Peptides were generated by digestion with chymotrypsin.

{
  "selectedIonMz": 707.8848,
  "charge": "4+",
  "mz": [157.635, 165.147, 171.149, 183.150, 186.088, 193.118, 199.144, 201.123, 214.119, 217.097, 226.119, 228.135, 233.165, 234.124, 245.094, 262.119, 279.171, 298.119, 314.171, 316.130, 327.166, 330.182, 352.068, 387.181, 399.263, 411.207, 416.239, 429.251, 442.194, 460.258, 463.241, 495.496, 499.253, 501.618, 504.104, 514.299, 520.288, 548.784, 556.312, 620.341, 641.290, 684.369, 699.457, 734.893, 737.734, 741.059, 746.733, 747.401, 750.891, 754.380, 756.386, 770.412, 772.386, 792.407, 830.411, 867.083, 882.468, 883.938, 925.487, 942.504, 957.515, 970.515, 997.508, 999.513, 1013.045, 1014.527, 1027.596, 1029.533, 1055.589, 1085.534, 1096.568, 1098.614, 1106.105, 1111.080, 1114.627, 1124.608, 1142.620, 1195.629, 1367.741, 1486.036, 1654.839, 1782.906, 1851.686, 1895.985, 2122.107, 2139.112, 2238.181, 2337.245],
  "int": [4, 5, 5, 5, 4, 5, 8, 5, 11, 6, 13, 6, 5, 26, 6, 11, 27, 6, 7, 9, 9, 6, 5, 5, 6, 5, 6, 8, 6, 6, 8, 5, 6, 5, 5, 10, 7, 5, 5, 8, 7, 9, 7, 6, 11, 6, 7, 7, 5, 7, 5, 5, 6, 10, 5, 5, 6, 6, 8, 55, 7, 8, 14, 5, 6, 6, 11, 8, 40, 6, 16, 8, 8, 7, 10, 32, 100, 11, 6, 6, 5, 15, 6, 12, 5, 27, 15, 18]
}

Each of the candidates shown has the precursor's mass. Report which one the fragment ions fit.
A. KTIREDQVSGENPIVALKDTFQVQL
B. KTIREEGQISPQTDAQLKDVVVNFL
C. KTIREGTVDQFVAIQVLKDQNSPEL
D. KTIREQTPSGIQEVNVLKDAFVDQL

Select B (KTIREEGQISPQTDAQLKDVVVNFL).

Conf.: 99%
Peak labels:
b10: 1142.620
b8: 942.504
b9: 1055.589
b10-H2O: 1124.608
b19: 2139.112
y2: 279.171
int NF-CO: 234.124
b21: 2337.245
b16: 1782.906
b20: 2238.181
int PQ: 226.119
b17: 1895.985
int VN: 214.119
a9: 1027.596
int NF: 262.119
a10: 1114.627
b14++: 792.407
b12++: 684.369
int PQT: 327.166
b11++: 620.341
int VV: 199.144
b8-NH3++: 463.241
b20+++: 746.733
int PQTDAQ: 641.290
b20-NH3++: 1111.080
int DVV: 314.171
int VVNF: 460.258
b12: 1367.741
int PQTD: 442.194
b13++: 734.893
b15: 1654.839
int IS: 201.123
int VV-CO: 171.149
int GQ: 186.088